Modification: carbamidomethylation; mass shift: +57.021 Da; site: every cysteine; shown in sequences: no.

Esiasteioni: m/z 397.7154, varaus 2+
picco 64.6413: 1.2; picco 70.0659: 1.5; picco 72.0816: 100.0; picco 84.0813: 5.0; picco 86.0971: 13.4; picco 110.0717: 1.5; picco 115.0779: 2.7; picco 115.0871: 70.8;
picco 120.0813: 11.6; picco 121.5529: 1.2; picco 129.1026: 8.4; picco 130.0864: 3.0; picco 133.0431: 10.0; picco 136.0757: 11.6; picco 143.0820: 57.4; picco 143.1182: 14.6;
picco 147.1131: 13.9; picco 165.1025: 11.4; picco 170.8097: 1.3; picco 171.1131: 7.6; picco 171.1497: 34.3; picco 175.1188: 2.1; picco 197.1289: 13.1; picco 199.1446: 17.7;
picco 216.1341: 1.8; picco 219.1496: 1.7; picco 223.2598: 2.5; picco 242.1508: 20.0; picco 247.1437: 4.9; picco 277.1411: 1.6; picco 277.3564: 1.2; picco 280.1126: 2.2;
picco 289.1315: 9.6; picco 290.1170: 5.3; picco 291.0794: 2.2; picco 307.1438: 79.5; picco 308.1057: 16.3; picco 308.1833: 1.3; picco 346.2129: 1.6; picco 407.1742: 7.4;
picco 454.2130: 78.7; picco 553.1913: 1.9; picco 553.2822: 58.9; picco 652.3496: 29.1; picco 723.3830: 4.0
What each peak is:
72.0816 imm V
84.0813 imm K-NH3
115.0871 a2
120.0813 imm F
129.1026 y1-H2O
130.0864 y1-NH3
133.0431 imm C(cam)
143.0820 b2
143.1182 int. AV-CO
147.1131 y1
171.1131 int. AV
171.1497 int. VV-CO
199.1446 int. VV
219.1496 int. VF-CO
242.1508 b3
247.1437 int. VF
277.1411 y4++
280.1126 int. FC-CO
289.1315 y2-H2O
290.1170 y2-NH3
307.1438 y2
308.1057 int. FC
346.2129 int. VVF
407.1742 int. VFC
454.2130 y3
553.2822 y4
652.3496 y5
723.3830 y6
Best hit: AAVVFCK, probability 0.99
PTMs: only the fixed ones; Elemental formula: C36H59N9O9S; Theoretical neutral mass: 793.4156 Da; Mass error: +0.8 ppm; Explained intensity: 90%; Source protein: BPL/LPL catalytic domain-containing protein (SMACR_00725, A0A8S9A2F1); Measured neutral mass: 793.416 Da; Residues whose order the peaks leave open: none

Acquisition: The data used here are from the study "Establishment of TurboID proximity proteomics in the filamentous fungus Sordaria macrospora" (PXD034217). The sample under study is from Sordaria macrospora. Conditions of this sample: material: mycelium; medium: Sordaria Westergaard's medium with 50 nM biotin and 40 mg/L arginine; time: 4 days growth; treatment: biotin boost 10 µM, 30 min; extract: biotin affinity purification (Strep-Tactin). The protein sample was treated with trypsin for digestion. Recorded on Q Exactive HF. Peaks come from MaxQuant's processed lists, in which most multiply charged fragments are given as 1+.